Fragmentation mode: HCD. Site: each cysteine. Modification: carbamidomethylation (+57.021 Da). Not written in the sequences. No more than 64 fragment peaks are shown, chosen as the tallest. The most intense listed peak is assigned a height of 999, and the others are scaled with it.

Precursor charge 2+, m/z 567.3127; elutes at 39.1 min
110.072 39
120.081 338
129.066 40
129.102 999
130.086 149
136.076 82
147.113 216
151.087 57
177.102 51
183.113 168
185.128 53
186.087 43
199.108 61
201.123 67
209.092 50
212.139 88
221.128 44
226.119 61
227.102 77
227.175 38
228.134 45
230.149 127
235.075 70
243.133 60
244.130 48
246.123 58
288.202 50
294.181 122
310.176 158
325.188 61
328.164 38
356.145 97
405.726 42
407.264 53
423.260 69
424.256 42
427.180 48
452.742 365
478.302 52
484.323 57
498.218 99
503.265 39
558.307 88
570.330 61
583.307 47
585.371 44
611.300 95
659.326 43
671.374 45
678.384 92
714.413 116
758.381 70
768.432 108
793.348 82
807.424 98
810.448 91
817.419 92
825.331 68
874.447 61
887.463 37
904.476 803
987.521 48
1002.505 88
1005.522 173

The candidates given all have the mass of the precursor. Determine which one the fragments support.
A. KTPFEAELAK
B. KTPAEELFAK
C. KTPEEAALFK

KTPEEAALFK, candidate C. Tally of matched b and y ions: 8 for A, 9 for B and 12 for C.

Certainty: 99%
Peak identities: 147.113 y1 +K, 294.181 y2 +F, 407.264 y3 +L, 478.302 y4 +A, 678.384 y6 +EA, 807.424 y7 +E, 904.476 y8 +P, 452.742 y8^2, 1005.522 y9 +T, 503.265 y9^2, 230.149 b2 +KT, 987.521 b9, 129.102 y1-H2O, 130.086 y1-NH3, 212.139 b2-H2O, 310.176 b3-NH3, 558.307 p-H2O^2, 185.128 internal-AL, 199.108 internal-TP, 209.092 internal-PE-H2O, 227.102 internal-PE, 356.145 internal-PEE, 427.180 internal-PEEA, 498.218 internal-PEEAA, 611.300 internal-PEEAAL, 120.081 imm F